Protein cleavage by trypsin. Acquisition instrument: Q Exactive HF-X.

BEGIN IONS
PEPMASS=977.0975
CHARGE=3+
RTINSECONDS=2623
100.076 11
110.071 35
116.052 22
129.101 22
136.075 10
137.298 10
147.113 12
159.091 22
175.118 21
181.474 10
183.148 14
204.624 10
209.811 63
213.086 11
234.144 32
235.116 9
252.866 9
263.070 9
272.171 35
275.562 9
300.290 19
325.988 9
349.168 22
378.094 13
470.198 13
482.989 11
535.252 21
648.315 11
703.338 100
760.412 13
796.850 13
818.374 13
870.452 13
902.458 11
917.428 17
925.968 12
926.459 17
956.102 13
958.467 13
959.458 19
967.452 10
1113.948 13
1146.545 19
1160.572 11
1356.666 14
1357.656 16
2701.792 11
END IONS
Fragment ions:
m/z 147.113: y1 +K
m/z 234.144: y2 +S
m/z 349.168: y3 +D
m/z 535.252: y4 +W
m/z 703.338: y6 +PA
m/z 818.374: y7 +D
m/z 917.428: y8 +V
m/z 1146.545: y11 +SAA
m/z 1356.666: y13 +PL
m/z 925.968: y17++
m/z 378.094: b3 +DDM[Oxidation]
m/z 1113.948: b20++
m/z 129.101: y1-H2O
m/z 470.198: DPAW internal
m/z 110.071: immonium H
m/z 159.091: immonium W
Leading candidate: DDM[Oxidation]NTSDM[Oxidation]HPFIHPLSAAVDPAWDSK, strong
Modified residues: oxidation on M3 and oxidation on M8 | Molecular formula: C126H185N33O44S2 | Theoretical neutral mass: 2928.2695 Da | Intensity explained: 45% | Bonds covered: 11 of 25 | Precursor neutral mass: 2928.271 Da | Order not fixed by the main ion series: D1-M3, N4-H9, P10-H13, P14-L15, S16-A18, P21-A22